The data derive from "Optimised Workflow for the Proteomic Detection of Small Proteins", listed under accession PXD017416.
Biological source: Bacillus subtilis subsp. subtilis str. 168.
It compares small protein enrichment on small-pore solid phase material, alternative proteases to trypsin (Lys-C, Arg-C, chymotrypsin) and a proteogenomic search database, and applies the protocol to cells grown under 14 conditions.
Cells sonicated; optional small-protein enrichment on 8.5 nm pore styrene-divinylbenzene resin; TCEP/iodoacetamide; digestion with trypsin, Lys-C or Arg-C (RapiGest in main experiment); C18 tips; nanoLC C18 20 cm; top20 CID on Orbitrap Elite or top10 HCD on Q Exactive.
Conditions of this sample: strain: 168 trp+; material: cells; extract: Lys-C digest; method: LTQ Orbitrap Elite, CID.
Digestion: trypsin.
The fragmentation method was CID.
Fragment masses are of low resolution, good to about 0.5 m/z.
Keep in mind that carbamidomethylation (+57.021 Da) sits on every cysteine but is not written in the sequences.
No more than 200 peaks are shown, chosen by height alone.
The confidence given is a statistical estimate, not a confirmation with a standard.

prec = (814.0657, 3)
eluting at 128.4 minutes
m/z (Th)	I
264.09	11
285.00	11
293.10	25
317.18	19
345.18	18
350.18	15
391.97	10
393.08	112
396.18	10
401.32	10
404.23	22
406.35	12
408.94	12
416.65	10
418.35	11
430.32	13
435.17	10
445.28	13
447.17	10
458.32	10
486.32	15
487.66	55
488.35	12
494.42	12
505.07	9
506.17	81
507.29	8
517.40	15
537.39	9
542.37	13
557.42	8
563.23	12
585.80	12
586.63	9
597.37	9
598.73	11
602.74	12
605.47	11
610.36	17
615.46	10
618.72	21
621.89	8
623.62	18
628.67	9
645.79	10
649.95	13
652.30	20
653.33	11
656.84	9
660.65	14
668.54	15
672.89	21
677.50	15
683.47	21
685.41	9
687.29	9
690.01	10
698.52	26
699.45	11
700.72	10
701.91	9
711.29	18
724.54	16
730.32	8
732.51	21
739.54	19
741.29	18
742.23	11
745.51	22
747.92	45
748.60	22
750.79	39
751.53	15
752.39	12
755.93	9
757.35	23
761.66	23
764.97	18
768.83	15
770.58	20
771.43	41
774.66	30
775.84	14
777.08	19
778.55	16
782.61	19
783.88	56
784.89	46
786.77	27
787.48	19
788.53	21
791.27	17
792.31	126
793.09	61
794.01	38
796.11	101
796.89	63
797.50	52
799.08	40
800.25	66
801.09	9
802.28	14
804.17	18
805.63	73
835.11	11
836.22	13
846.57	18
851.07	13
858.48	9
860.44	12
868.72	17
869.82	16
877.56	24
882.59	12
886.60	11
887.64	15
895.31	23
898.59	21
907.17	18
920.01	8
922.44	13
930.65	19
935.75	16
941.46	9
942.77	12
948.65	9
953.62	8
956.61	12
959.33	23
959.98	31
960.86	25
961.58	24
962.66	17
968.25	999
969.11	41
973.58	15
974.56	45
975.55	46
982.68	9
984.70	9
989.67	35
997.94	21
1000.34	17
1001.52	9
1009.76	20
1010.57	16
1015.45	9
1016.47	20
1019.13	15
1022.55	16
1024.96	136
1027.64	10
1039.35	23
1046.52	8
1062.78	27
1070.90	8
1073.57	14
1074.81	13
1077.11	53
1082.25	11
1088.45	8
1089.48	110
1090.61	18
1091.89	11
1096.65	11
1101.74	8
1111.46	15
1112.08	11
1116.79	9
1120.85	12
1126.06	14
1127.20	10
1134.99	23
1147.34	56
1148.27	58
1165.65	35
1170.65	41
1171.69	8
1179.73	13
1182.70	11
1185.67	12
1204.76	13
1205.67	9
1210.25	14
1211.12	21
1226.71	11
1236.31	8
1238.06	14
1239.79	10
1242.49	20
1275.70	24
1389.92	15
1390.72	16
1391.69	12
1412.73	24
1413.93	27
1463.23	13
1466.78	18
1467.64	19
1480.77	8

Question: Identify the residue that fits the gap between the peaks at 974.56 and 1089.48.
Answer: That is a gap of 114.92, so it matches aspartate (D) (residue mass 115.03).

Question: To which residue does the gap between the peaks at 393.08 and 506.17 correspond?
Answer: The residue mass of leucine or isoleucine (L/I) is 113.08, which matches the gap of 113.09.

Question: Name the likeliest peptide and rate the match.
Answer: [Carbamyl]-GYEIPIVHVNADDPEACLSAVK, 0.85

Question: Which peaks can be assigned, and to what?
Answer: 404.23 -> y4, 974.56 -> y9, 487.66 -> y9^2, 1089.48 -> y10, 968.25 -> y18^2, 1024.96 -> y19^2, 1170.65 -> y21^2, 393.08 -> b3, 506.17 -> b4, 1165.65 -> b10, 618.72 -> b11^2, 507.29 -> b4 iso1, 1090.61 -> y10 iso1

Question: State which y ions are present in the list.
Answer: y4, y9, y10, y18, y19 and y21.

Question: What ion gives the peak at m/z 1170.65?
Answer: The m/z 1170.65 peak is y21^2, meaning the last 21 residues (YEIPIVHVNADDPEACLSAVK), charge 2+.

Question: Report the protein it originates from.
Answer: 2-oxoglutarate dehydrogenase E1 component (odhA, P23129), residues 419 to 440.

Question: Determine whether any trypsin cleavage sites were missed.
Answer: The peptide contains none.